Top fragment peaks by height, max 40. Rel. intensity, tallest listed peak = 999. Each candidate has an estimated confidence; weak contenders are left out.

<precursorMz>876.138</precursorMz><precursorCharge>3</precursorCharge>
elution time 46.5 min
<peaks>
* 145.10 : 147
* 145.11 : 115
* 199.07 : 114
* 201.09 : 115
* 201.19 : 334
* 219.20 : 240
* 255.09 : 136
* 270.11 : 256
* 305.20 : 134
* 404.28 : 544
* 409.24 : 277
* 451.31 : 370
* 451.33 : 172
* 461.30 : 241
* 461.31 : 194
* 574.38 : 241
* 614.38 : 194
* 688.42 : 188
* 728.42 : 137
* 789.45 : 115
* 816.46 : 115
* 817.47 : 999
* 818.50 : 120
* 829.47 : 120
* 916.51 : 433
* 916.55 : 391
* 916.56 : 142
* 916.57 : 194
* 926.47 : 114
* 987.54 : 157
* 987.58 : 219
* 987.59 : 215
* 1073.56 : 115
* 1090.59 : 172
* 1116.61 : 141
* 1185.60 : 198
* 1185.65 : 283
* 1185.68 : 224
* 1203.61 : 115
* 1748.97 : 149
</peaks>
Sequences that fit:
1. (itraq8)-VGINEVAESMMAFNTNYK(itraq8) 99%
PTMs: an iTRAQ 8-plex tag on the N-terminus and an iTRAQ 8-plex tag on K18
Formula: C101[13C]14H184N28[15N]2O35S2
Intensity explained: 46%
Order not shown by the fragments: S9-A12, F13-N14, Y17-K18
Ions assigned: {"614.38": "y2", "728.42": "y3", "829.47": "y4", "1090.59": "y6", "404.28": "b1", "461.30": "b2", "574.38": "b3", "688.42": "b4", "817.47": "b5", "916.55": "b6", "987.58": "b7", "1116.61": "b8", "926.47": "y5-NH3", "1073.56": "y6-NH3", "1185.65": "b9-H2O"}

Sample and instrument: Source species: Arachis hypogaea. Conditions of this sample: run type: fraction series; material: shell; extract: high-pH reversed-phase peptide fraction; itraq channels: mixed treatment conditions. Protein digestion was performed with trypsin. Run on TripleTOF 5600.